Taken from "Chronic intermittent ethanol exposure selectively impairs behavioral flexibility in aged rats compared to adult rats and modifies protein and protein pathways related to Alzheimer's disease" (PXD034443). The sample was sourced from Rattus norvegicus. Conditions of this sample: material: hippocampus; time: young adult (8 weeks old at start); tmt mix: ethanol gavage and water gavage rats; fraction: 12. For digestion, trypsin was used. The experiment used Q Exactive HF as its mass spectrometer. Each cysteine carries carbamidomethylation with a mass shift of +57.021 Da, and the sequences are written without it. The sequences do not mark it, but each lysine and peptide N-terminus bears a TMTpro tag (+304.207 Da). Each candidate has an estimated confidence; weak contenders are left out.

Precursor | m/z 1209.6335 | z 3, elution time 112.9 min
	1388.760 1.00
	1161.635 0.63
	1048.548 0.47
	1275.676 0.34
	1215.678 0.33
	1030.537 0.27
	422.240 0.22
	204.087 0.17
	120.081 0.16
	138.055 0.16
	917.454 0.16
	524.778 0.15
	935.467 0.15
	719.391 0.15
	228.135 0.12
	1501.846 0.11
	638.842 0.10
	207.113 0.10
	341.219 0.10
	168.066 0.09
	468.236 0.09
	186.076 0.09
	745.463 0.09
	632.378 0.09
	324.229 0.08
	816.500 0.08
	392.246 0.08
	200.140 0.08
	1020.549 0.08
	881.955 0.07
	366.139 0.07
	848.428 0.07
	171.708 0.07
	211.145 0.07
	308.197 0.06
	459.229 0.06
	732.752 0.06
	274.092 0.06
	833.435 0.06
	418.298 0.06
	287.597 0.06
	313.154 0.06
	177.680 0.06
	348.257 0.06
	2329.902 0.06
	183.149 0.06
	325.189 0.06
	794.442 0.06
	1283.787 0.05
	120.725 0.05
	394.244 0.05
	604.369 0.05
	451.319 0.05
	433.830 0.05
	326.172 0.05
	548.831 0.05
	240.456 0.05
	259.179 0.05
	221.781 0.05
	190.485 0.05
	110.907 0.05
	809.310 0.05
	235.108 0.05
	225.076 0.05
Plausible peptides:
- LGEDESLLNLLYDFLDQEPPLNPLLASFF (0.90)
Mods: only the fixed ones
Monoisotopic mass: 3625.8768 Da
Intensity explained: 67%
Bond coverage: 12 of 28
Species: Rattus norvegicus
Order not shown by the fragments: G2-D4, Y12-E18, P19-N22, P23-S27
Peak annotations: 313.154 (y2), 794.442 (y7), 1215.678 (y11), 418.298 (b1), 719.391 (b4), 848.428 (b5), 935.467 (b6), 1048.548 (b7), 1161.635 (b8), 1275.676 (b9), 1388.760 (b10), 1501.846 (b11), 917.454 (b6-H2O), 1030.537 (b7-H2O), 1020.549 (a7), 183.149 (int(PL-CO)), 200.140 (int(LN-CO)), 207.113 (int(SF-CO)), 211.145 (int(PL)), 228.135 (int(LN)), 235.108 (int(SF)), 308.197 (int(PPL)), 324.229 (int(PLL)), 325.189 (int(PLN)), 341.219 (int(LLN)), 422.240 (int(PPLN)), 632.378 (int(PPLNPL)), 120.081 (imm. F)